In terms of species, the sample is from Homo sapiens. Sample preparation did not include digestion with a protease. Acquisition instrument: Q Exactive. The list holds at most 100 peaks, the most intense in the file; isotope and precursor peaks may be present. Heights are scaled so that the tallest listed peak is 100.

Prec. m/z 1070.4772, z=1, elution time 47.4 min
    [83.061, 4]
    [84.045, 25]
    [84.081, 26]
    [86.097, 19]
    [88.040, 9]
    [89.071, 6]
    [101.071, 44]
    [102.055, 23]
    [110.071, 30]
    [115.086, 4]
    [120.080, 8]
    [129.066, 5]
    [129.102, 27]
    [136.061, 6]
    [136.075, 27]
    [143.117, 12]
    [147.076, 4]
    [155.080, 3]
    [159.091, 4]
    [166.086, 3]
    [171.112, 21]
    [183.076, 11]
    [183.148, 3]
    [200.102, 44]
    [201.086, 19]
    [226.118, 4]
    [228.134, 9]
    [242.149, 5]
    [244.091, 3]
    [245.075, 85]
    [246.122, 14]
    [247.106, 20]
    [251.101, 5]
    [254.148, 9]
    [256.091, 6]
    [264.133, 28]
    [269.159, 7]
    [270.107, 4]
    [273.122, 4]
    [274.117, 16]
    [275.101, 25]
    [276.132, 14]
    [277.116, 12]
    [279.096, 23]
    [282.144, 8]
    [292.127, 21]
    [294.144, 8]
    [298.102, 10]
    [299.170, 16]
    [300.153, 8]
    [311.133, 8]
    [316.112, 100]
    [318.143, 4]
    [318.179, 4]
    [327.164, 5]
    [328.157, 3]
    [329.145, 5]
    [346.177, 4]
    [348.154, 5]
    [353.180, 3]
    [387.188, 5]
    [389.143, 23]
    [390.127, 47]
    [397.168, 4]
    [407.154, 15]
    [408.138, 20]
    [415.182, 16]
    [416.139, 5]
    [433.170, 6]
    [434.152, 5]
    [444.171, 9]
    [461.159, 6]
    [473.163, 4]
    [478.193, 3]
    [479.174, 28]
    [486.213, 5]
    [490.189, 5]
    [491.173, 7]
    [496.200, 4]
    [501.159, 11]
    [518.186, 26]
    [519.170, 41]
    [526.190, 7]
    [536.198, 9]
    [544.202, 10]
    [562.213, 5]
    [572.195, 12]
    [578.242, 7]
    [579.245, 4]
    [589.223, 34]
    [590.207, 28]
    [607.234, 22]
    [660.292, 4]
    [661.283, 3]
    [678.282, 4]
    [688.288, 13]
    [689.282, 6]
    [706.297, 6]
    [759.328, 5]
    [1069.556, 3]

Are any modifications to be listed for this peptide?
Negative.

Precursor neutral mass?
(m/z − 1.00728) × 1 = 1069.470 Da.

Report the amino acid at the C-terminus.
Phenylalanine (F).

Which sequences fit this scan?
QYDEAVAQF, probability 99%

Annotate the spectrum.
84.045 = E-H2O immonium | 88.040 = D immonium | 101.071 = a1 | 102.055 = E immonium | 120.080 = F immonium | 136.075 = Y immonium | 166.086 = y1 | 242.149 = AVA internal | 264.133 = a2 | 276.132 = y2-H2O | 282.144 = EAV-H2O internal | 292.127 = b2 | 294.144 = y2 | 298.102 = DEA-H2O internal | 299.170 = VAQ internal | 300.153 = EAV internal | 316.112 = DEA internal | 390.127 = YDE-H2O internal | 407.154 = b3 | 408.138 = YDE internal | 415.182 = DEAV internal | 479.174 = YDEA internal | 518.186 = b4-H2O | 519.170 = b4-NH3 | 536.198 = b4 | 589.223 = b5-H2O | 590.207 = b5-NH3 | 607.234 = b5 | 688.288 = b6-H2O | 689.282 = b6-NH3 | 706.297 = b6 | 759.328 = b7-H2O

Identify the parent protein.
Nuclear autoantigenic sperm protein (NASP, P49321), residues 599 to 607.

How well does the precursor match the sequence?
The computed m/z is 1070.4789; the error is therefore -1.6 ppm.

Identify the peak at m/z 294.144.
The peak at m/z 294.144 is the ion y2, which here means the last 2 residues (QF), charge 1+.

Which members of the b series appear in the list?
b2, b3, b4, b5 and b6.